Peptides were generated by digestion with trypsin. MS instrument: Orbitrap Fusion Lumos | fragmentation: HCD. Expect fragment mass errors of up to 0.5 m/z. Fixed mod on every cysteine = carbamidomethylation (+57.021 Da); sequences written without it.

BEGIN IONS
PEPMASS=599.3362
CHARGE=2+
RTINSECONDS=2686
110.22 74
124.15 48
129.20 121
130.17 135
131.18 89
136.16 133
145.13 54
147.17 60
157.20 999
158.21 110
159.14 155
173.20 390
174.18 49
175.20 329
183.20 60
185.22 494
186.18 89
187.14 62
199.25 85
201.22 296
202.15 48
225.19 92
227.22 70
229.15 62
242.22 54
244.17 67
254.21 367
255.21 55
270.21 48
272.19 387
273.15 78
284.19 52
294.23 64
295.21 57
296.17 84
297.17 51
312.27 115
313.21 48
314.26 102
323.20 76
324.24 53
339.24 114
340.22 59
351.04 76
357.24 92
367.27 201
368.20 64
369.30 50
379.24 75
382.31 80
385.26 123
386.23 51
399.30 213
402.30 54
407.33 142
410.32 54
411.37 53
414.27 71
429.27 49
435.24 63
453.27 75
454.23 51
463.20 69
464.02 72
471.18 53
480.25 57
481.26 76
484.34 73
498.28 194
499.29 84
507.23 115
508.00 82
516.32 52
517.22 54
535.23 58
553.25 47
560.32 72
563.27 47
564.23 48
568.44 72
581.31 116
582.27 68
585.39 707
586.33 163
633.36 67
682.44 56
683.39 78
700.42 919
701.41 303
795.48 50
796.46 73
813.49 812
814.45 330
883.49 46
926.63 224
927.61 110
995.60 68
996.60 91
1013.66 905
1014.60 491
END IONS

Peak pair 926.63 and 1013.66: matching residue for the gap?
The match is serine (S): gap 87.03, residue mass 87.03.

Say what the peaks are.
a2 or y1-H2O = 157.20 | y6 = 700.42 | y9 = 1013.66 | y7 = 813.49 | y5 = 585.39 | b2 = 185.22 | y9 iso1 = 1014.60 | b3 = 272.19 | b3-H2O = 254.21 | y7 iso1 = 814.45 | y1 = 175.20 | y6 iso1 = 701.41 | y8 = 926.63 | y3 = 399.30 | b4-H2O = 367.27 | y4 = 498.28 | y5 iso1 = 586.33 | y7++ = 407.33 | b4 = 385.26 | y2 = 312.27 | y8 iso1 = 927.61 | a4 = 357.24 | y9-NH3 = 996.60 | y4 iso1 = 499.29 | y3-NH3 = 382.31 | immonium H = 110.22 | y7-NH3 = 796.46 | y5-NH3 = 568.44 | a3 = 244.17 | y2-H2O = 294.23 | b4-H2O iso1 = 368.20 | y7-H2O = 795.48

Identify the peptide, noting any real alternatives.
AISLLDSVSHR, confident, 99%

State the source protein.
Uncharacterized protein (Tb08.10K10.250, Q57YT8), residues 585 to 595.

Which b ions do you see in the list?
b2, b3 and b4.

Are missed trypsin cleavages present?
No, none.